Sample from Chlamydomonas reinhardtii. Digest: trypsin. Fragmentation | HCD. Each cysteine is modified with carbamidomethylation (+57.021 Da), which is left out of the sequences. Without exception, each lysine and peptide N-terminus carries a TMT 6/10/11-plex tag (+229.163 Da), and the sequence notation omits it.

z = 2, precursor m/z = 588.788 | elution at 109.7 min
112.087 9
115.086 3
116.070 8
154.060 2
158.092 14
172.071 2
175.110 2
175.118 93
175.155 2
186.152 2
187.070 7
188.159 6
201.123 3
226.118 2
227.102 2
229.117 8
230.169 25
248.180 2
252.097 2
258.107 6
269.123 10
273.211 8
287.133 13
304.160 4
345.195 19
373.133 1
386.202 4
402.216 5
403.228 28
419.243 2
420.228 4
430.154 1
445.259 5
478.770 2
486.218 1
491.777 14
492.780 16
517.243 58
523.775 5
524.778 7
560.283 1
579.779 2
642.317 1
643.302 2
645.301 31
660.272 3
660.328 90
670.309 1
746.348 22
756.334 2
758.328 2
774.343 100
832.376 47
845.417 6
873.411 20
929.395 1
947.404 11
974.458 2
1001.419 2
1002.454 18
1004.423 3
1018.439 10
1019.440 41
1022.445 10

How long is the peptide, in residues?
9 residues long.

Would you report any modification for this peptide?
None to report.

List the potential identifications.
DGDAGEVER
Estimated confidence: 99%
Could also be: none

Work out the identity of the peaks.
175.12 is y1+ | 304.16 is y2+ | 403.23 is y3+ | 660.33 is y6+ | 832.38 is y8+ | 345.20 is b1+ | 402.22 is b2+ | 517.24 is b3+ | 645.30 is b5+ | 774.34 is b6+ | 873.41 is b7+ | 1002.45 is b8+ | 158.09 is y1-NH3+ | 287.13 is y2-NH3+ | 386.20 is y3-NH3+ | 642.32 is y6-H2O+ | 643.30 is y6-NH3+ | 758.33 is y7-NH3+ | 756.33 is b6-H2O+ | 746.35 is a6+ | 845.42 is a7+ | 974.46 is a8+ | 579.78 is precursor-H2O++ | 187.07 is DA internal | 201.12 is EV-CO internal | 229.12 is EV internal | 258.11 is AGE internal | 373.13 is DAGE internal | 112.09 is R-NH3 immonium | 230.17 is whole tag

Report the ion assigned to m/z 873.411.
m/z 873.411 is b7+: the first 7 residues (DGDAGEV), charge 1+.

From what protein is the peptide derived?
Flagellar associated protein (CHLRE_14g614850v5, A0A2K3CXH6), residues 40 to 48.

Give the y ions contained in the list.
y1, y2, y3, y6 and y8.

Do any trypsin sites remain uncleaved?
None were missed.